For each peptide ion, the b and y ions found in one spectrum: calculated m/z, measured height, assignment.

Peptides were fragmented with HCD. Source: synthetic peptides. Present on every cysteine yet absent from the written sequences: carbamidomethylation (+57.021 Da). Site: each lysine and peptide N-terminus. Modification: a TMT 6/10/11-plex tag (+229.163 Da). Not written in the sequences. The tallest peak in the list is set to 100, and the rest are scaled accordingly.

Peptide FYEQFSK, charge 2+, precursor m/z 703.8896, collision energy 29
376.276 36 y1
377.239 100 b1
463.308 55 y2
540.302 45 b2
610.376 55 y3
669.345 91 b3
738.435 82 y4
797.403 55 b4
867.477 55 y5
944.472 36 b5
1030.541 100 y6
1031.504 36 b6

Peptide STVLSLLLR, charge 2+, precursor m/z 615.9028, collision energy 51
175.119 100 y1
288.203 10 y2
317.202 26 b1
401.287 4 y3
418.250 54 b2
514.371 4 y4
517.318 86 b3
601.403 7 y5
630.402 66 b4
714.487 5 y6
717.434 57 b5
830.518 3 b6
914.603 1 y8

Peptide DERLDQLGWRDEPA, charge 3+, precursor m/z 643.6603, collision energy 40
187.108 45 y2
315.674 19 b3²⁺
345.197 44 b1
372.216 3 b4²⁺
429.730 100 b5²⁺
474.240 12 b2
493.759 10 b6²⁺
550.301 4 b7²⁺
578.812 19 b8²⁺
587.278 3 y5
671.851 8 b9²⁺
728.371 5 y12²⁺
773.358 4 y6
792.892 20 y13²⁺
830.379 22 y7
858.452 8 b5
943.463 10 y8
1071.522 18 y9
1186.549 2 y10
1299.633 2 y11

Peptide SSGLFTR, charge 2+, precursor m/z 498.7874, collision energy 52
175.119 65 y1
276.167 10 y2
317.202 15 b1
404.234 27 b2
423.235 7 y3
461.256 100 b3
536.319 1 y4
574.340 30 b4
593.341 2 y5
680.373 4 y6
721.408 2 b5

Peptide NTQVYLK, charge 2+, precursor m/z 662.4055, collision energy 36
344.213 56 b1
376.276 98 y1
445.261 29 b2
489.360 53 y2
573.319 84 b3
652.423 100 y3
672.388 98 b4
751.492 41 y4
835.451 71 b5
879.550 30 y5
948.535 42 b6
980.598 40 y6

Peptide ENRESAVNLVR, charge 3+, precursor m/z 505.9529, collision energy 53
175.119 100 y1
274.187 13 y2
315.182 8 b3²⁺
359.213 29 b1
379.703 6 b4²⁺
387.271 8 y3
423.219 17 b5²⁺
458.738 21 b6²⁺
473.256 15 b2
501.314 13 y4
508.272 9 b7²⁺
565.294 12 b8²⁺
600.383 7 y5
629.357 3 b3
671.420 4 y6
758.452 6 y7
845.431 2 b5
887.495 3 y8
916.469 3 b6
1129.580 1 b8

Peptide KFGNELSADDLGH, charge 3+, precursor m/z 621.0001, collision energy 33
156.077 77 y1
213.098 41 y2
294.218 3 b1²⁺
326.182 12 y3
367.752 2 b2²⁺
396.263 2 b3²⁺
441.209 4 y4
453.284 5 b4²⁺
517.805 28 b5²⁺
556.236 1 y5
574.347 21 b6²⁺
587.428 3 b1
617.863 20 b7²⁺
653.382 8 b8²⁺
710.895 26 b9²⁺
714.305 2 y7
768.409 100 b10²⁺
824.951 10 b11²⁺
853.462 19 b12²⁺
1034.604 2 b5
1147.688 2 b6

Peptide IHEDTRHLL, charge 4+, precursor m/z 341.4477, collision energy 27
132.102 24 y1
240.660 36 b2²⁺
245.186 8 y2
305.182 17 b3²⁺
320.200 28 y5²⁺
327.849 18 b6³⁺
340.846 1 y8³⁺
343.254 50 b1
362.695 61 b4²⁺
373.535 55 b7³⁺
377.714 1 y6²⁺
382.245 1 y3
411.230 5 b8³⁺
413.219 5 b5²⁺
442.235 6 y7²⁺
480.313 32 b2
491.269 100 b6²⁺
510.765 3 y8²⁺
559.799 44 b7²⁺
609.356 3 b3
639.394 2 y5
724.383 16 b4
754.421 1 y6
825.430 2 b5
981.531 3 b6

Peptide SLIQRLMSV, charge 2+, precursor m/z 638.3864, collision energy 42
118.086 7 y1
205.118 28 y2
317.202 40 b1
336.159 2 y3
414.269 37 b5²⁺
430.286 76 b2
470.811 10 b6²⁺
536.331 10 b7²⁺
543.370 100 b3
579.847 11 b8²⁺
605.344 8 y5
671.429 32 b4
733.403 10 y6
846.487 11 y7
959.571 10 y8

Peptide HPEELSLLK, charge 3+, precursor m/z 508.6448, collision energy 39
232.645 2 b2²⁺
245.184 1 y2²⁺
297.166 43 b3²⁺
361.687 73 b4²⁺
367.229 100 b1
376.276 81 y1
418.229 13 b5²⁺
461.745 7 b6²⁺
464.282 2 b2
489.360 94 y2
593.324 17 b3
602.444 26 y3
689.476 37 y4
722.367 35 b4
802.560 5 y5
835.451 6 b5
922.483 7 b6
931.603 3 y6

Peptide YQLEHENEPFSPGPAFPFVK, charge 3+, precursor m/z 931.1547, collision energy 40
360.236 4 y4²⁺
376.276 57 y1
393.234 15 b1
433.771 1 y5²⁺
450.742 33 b5²⁺
475.344 30 y2
515.264 25 b6²⁺
521.292 42 b2
572.285 25 b7²⁺
622.413 18 y3
634.376 29 b3
636.807 18 b8²⁺
685.333 4 b9²⁺
719.465 100 y4
763.419 83 b4
802.383 1 b11²⁺
866.534 14 y5
900.478 19 b5
937.571 3 y6
1029.520 12 b6
1034.624 6 y7
1091.645 4 y8
1143.563 9 b7
1188.698 6 y9
1272.606 7 b8

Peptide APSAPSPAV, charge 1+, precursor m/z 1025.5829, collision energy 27
286.176 15 y3
301.207 29 b1
373.208 1 y4
398.260 3 b2
470.261 27 y5
485.292 15 b3
541.298 8 y6
556.329 100 b4
653.382 4 b5
725.383 90 y8
740.414 45 b6
908.504 15 b8